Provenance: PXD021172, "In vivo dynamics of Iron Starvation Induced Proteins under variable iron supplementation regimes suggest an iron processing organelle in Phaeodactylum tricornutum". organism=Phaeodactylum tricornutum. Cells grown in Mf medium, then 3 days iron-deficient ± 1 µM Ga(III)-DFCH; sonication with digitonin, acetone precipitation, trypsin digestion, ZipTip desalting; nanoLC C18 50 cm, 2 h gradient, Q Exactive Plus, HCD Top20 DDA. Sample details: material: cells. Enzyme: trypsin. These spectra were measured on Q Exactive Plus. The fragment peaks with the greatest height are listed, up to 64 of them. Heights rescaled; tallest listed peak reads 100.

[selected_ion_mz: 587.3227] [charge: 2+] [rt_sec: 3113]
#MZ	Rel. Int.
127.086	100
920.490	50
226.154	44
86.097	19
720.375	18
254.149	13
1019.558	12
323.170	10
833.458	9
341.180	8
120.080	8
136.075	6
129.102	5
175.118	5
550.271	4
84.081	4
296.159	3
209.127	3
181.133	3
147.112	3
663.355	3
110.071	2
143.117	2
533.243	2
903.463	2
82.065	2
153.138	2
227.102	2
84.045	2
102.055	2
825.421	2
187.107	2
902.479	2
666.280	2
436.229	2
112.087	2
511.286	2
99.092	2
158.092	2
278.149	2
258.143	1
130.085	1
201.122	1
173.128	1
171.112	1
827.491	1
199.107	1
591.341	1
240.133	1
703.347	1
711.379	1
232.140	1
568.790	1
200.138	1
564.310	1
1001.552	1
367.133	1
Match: (+57.02)-PVSLGINGFGR
Confidence: favoured, 80%
Competing matches: something else (outside chance, 20%)
Observed mass: 1172.631 Da
Peak labels:
- 86.097: imm(L/I)
- 112.087: imm(R-NH3)
- 120.080: imm(F)
- 127.086: a(1)+
- 143.117: int. LG-CO
- 158.092: y(1)-NH3+
- 171.112: int. LG
- 173.128: int. SL-CO
- 175.118: y(1)+
- 187.107: int. VS
- 201.122: int. SL
- 226.154: a(2)+
- 232.140: y(2)+
- 240.133: int. SLG-H2O
- 254.149: b(2)+
- 258.143: int. SLG
- 323.170: b(3)-H2O+
- 341.180: b(3)+
- 436.229: y(4)+
- 511.286: b(5)+
- 533.243: y(5)-NH3+
- 550.271: y(5)+
- 663.355: y(6)+
- 703.347: y(7)-NH3+
- 720.375: y(7)+
- 833.458: y(8)+
- 902.479: y(9)-H2O+
- 903.463: y(9)-NH3+
- 920.490: y(9)+
- 1001.552: y(10)-H2O+
- 1019.558: y(10)+